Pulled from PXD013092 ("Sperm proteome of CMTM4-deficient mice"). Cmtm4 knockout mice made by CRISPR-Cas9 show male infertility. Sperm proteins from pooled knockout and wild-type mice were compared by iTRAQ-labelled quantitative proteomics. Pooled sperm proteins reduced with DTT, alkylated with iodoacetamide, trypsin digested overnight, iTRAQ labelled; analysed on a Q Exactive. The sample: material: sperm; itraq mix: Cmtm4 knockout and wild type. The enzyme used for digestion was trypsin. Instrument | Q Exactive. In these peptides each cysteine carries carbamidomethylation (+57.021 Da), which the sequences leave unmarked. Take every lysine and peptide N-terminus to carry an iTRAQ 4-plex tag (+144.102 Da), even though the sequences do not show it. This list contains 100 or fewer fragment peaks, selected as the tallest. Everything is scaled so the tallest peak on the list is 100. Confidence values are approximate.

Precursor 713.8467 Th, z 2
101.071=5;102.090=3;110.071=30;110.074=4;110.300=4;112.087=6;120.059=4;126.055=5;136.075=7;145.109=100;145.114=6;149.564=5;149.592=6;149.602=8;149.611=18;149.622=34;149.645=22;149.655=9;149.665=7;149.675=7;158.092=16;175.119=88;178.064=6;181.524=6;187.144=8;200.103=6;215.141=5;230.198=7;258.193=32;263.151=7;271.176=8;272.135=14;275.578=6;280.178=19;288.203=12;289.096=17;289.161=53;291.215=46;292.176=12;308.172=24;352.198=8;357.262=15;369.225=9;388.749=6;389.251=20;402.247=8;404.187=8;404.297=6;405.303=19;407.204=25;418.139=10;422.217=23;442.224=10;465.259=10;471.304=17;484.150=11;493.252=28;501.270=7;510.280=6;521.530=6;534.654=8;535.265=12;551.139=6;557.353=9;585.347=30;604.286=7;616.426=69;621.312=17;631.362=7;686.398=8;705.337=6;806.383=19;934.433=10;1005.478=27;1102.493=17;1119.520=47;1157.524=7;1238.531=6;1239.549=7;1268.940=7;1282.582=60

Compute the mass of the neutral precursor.
1425.679 Da = 2 × (m/z − 1.00728).

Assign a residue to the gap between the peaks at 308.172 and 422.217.
Difference 114.045, in line with asparagine (N) (residue mass 114.043).

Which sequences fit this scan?
YNAQCQETIR, 0.99

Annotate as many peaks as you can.
* 101.07 = imm Q
* 112.09 = imm R-NH3
* 136.08 = imm Y
* 145.11 = whole tag
* 158.09 = y1-NH3
* 175.12 = y1
* 271.18 = y2-NH3
* 280.18 = a1
* 288.20 = y2
* 308.17 = b1
* 389.25 = y3
* 418.14 = int(CQE)
* 422.22 = b2
* 465.26 = a3
* 493.25 = b3
* 501.27 = y4-NH3
* 604.29 = b4-NH3
* 621.31 = b4
* 705.34 = prec-NH3 2+
* 806.38 = y6
* 934.43 = y7
* 1005.48 = y8
* 1102.49 = y9-NH3
* 1119.52 = y9

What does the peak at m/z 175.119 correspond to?
The peak at m/z 175.119 belongs to y1, i.e. the last residue (R), charge 1+.

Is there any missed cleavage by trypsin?
It has none.

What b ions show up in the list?
b1, b2, b3 and b4.